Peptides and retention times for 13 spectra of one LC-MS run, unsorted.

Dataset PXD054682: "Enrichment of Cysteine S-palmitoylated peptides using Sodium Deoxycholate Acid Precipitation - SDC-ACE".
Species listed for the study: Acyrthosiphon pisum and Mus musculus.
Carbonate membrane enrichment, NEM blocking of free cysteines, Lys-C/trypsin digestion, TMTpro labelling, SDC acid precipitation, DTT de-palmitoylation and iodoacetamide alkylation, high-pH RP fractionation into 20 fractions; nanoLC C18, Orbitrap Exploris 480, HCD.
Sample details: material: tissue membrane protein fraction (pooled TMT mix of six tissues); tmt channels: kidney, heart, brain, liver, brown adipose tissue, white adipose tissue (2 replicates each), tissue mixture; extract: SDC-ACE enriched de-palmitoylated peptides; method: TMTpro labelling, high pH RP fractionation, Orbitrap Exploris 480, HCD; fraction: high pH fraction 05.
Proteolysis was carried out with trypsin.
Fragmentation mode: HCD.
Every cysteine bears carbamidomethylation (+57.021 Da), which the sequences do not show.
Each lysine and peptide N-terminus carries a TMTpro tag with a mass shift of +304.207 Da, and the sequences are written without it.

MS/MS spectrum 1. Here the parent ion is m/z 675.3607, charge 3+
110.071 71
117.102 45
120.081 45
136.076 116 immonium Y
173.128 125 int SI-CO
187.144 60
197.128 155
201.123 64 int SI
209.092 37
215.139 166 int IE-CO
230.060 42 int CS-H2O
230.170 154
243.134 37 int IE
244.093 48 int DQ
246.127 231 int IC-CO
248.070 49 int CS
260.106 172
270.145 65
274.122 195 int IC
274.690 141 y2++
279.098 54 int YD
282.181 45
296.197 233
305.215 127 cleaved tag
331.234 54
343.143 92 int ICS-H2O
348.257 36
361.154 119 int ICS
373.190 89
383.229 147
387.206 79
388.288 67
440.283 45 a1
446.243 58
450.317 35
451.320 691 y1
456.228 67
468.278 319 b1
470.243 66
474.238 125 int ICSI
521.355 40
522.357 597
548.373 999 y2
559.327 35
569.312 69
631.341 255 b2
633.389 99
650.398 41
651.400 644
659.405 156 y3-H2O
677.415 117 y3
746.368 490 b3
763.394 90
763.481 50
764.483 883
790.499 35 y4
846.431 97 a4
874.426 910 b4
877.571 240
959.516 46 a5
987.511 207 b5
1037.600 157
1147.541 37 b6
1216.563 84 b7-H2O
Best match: YYDQICSIEPK [firm]
Eluted at 71.3 min

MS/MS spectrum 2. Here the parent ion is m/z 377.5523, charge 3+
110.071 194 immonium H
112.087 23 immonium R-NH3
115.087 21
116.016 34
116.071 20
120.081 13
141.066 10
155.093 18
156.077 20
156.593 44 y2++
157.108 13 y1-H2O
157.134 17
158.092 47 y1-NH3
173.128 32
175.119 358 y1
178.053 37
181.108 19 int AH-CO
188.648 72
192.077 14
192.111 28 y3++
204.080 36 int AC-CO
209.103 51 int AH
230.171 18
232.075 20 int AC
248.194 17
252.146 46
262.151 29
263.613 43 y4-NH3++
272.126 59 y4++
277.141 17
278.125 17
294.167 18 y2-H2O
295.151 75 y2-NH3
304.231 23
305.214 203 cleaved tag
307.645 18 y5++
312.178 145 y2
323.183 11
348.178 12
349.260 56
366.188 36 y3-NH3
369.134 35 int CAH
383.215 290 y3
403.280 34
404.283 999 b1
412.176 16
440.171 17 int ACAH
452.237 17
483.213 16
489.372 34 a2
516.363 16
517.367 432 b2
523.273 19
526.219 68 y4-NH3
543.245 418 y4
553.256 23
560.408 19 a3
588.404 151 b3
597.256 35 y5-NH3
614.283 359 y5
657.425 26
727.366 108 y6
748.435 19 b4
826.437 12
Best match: VLACAHR [firm]
Eluted at 41.1 min

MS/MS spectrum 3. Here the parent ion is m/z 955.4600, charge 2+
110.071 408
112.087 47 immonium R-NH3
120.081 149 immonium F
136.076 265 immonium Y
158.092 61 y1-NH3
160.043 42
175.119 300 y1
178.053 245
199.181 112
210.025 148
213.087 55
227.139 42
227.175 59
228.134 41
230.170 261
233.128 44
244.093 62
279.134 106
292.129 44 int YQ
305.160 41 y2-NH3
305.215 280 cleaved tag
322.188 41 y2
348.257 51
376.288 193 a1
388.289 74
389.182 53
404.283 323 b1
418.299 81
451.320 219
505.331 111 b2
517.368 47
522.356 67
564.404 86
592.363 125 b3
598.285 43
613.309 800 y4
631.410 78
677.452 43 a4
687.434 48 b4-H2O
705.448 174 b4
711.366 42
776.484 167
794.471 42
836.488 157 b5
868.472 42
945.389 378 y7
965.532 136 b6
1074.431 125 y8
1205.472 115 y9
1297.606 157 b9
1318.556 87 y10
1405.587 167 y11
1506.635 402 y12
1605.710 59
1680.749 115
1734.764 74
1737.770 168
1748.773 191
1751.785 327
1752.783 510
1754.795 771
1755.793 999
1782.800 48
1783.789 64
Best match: VTSLMEGCDYQFR [firm]
Eluted at 77.3 min

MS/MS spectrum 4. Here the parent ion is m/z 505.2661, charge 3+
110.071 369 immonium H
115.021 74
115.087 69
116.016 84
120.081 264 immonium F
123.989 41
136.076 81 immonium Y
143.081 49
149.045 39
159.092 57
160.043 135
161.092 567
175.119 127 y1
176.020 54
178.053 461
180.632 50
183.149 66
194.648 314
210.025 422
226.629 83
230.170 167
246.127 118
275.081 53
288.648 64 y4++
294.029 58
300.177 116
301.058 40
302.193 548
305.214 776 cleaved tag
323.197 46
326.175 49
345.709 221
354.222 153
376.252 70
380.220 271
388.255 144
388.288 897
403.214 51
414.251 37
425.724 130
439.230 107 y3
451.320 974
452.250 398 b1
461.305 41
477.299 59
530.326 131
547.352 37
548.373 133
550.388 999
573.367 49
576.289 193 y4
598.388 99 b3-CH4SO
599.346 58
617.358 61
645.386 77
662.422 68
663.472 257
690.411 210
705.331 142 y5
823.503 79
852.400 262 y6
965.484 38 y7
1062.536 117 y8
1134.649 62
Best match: M[Oxidation]PLFEHYTR [firm]
Eluted at 56.7 min

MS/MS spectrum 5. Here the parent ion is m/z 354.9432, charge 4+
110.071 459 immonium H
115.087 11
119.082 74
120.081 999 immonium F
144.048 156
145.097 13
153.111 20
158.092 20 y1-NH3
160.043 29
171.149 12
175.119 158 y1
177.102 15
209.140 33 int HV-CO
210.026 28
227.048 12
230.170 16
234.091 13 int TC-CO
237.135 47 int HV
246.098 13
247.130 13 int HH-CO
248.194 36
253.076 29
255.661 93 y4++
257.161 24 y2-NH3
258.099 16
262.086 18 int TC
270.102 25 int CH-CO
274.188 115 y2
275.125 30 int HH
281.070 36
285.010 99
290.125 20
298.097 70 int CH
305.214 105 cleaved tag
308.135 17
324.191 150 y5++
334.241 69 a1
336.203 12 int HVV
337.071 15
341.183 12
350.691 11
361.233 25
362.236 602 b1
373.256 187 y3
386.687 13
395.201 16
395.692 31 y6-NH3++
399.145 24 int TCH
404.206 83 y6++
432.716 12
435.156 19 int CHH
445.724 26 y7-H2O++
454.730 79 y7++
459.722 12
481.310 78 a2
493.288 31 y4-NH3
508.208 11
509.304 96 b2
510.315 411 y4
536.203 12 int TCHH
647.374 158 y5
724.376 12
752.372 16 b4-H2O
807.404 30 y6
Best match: GFTCHHVVR [firm]
Eluted at 34.9 min

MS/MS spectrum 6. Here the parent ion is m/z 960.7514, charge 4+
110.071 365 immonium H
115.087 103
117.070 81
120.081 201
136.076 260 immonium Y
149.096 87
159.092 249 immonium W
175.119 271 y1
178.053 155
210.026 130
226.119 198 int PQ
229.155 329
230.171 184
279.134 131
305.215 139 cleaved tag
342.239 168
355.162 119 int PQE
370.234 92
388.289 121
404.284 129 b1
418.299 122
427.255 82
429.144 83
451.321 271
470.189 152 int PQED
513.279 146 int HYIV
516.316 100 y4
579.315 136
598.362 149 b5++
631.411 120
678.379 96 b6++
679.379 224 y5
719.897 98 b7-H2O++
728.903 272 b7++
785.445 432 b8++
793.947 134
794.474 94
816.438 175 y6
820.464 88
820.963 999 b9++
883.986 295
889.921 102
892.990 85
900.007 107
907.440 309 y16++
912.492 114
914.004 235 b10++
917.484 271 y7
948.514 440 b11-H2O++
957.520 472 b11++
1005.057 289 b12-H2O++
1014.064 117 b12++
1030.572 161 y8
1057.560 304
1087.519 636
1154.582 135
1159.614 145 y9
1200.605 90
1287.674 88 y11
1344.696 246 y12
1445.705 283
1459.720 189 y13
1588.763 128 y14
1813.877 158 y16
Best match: VTEEKCTLAWSLPQEDGGAEITHYIVER [firm]
Eluted at 84.2 min

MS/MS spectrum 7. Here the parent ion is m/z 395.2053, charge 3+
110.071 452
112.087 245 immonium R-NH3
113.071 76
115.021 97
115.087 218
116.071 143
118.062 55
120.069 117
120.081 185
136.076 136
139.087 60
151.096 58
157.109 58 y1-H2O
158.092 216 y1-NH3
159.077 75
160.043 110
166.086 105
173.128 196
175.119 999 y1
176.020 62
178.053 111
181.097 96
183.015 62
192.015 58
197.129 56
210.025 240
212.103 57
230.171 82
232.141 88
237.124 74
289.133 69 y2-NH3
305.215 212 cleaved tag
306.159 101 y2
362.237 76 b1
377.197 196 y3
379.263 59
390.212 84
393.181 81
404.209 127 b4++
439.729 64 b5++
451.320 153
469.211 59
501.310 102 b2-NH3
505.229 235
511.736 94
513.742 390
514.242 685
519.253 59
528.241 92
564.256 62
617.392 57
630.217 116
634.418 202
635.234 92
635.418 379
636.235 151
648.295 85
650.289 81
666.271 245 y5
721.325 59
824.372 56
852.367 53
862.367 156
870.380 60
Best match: GRCEAMR [firm]
Eluted at 24.0 min

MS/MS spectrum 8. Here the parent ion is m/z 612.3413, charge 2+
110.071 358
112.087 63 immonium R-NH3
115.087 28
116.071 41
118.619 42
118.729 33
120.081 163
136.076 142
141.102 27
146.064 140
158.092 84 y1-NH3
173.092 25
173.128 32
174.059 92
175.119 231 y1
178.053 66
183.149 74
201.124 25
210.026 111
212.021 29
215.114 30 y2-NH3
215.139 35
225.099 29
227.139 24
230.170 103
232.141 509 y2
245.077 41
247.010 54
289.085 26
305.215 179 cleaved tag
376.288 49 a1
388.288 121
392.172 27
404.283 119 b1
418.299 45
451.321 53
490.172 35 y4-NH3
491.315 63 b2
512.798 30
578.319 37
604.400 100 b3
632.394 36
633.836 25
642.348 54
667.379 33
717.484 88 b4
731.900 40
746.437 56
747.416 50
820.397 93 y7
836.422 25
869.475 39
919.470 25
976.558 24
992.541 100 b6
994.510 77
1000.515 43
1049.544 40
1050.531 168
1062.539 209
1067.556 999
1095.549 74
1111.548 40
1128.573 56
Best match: VSLLCDGR [firm]
Eluted at 63.6 min

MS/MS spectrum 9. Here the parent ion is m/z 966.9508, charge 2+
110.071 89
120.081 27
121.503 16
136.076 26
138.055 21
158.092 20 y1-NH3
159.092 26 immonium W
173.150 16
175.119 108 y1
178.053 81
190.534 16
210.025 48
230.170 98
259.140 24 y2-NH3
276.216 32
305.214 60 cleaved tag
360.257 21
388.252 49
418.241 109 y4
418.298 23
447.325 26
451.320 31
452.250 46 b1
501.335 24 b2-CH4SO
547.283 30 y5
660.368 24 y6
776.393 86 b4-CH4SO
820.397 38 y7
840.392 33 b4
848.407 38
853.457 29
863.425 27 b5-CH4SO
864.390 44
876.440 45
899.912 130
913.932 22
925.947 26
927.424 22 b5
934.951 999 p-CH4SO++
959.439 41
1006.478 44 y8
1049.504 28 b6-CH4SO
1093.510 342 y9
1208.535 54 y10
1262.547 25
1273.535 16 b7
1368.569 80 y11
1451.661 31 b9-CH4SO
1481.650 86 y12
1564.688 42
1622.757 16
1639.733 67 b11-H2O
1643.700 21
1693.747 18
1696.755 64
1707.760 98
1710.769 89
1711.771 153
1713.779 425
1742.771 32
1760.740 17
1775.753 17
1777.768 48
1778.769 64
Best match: M[Oxidation]LCDSWCIEAATR [firm]
Eluted at 70.1 min

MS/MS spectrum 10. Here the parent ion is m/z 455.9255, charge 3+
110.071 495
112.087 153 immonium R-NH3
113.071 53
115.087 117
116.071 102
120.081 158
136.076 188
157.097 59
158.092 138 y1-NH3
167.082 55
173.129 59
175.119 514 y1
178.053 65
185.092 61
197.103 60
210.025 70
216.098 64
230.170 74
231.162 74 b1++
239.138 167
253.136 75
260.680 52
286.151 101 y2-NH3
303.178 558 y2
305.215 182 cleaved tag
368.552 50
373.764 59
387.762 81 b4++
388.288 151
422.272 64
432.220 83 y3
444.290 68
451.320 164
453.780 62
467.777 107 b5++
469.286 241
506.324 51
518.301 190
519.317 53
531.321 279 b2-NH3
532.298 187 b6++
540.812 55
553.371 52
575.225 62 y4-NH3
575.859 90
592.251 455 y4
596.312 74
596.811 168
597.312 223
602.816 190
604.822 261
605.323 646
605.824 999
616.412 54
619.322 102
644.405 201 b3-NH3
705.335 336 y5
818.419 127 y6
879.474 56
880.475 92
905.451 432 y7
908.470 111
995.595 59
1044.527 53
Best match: RSLLCEQR [firm]
Eluted at 43.0 min

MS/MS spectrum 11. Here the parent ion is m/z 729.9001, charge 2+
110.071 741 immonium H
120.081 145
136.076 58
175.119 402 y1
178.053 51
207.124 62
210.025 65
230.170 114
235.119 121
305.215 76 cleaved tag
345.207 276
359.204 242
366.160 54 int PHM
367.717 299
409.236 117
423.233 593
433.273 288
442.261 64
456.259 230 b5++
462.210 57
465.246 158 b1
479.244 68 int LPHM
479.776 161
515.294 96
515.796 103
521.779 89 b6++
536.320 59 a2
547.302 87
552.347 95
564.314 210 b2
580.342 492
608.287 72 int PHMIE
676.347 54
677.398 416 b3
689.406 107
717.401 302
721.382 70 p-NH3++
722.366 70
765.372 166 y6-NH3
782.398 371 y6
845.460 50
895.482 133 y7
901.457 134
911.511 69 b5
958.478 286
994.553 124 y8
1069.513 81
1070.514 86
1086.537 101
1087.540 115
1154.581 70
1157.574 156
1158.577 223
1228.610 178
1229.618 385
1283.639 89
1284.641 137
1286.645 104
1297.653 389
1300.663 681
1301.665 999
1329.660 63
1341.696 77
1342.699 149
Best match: CVLPHMIER [firm]
Likely also present: QFHQLAAQGPQECLVR (3+), giving y4 547.302, b2 580.342, y5 676.347, b3 717.401, b4 845.460, y7 901.457, y8 958.478, y9 1086.537, y10 1157.574, y11 1228.610, y12 1341.696
Eluted at 60.1 min

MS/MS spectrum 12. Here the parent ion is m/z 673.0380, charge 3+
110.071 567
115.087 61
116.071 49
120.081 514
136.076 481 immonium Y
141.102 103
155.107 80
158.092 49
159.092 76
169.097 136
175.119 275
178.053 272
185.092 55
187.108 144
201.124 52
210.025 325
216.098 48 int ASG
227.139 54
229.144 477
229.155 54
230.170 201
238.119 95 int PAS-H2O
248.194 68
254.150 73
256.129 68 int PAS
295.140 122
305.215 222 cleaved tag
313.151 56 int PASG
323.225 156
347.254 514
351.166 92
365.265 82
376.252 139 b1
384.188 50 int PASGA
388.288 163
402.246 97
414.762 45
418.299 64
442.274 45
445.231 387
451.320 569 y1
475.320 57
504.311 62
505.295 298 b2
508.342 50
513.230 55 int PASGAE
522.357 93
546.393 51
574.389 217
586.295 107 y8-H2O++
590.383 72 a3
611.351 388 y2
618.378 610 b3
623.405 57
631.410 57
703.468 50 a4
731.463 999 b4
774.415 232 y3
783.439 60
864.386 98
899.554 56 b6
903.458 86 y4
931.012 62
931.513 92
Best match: AEILPASGAEYCK [firm]
Eluted at 68.5 min

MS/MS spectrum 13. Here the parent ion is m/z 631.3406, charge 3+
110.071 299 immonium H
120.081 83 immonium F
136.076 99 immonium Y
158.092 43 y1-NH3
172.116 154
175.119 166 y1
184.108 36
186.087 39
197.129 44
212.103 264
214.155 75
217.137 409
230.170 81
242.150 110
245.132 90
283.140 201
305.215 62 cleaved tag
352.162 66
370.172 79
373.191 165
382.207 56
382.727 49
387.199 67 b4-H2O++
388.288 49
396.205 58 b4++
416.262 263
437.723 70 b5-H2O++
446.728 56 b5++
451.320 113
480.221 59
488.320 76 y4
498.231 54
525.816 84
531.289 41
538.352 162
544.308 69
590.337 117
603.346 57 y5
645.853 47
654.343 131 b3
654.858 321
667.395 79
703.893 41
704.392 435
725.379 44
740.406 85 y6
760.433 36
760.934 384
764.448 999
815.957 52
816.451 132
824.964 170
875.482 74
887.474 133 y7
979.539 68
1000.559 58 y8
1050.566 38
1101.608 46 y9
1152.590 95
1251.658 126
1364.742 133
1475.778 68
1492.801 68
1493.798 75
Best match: YEGHTIFHDISLR [firm]
Eluted at 65.0 min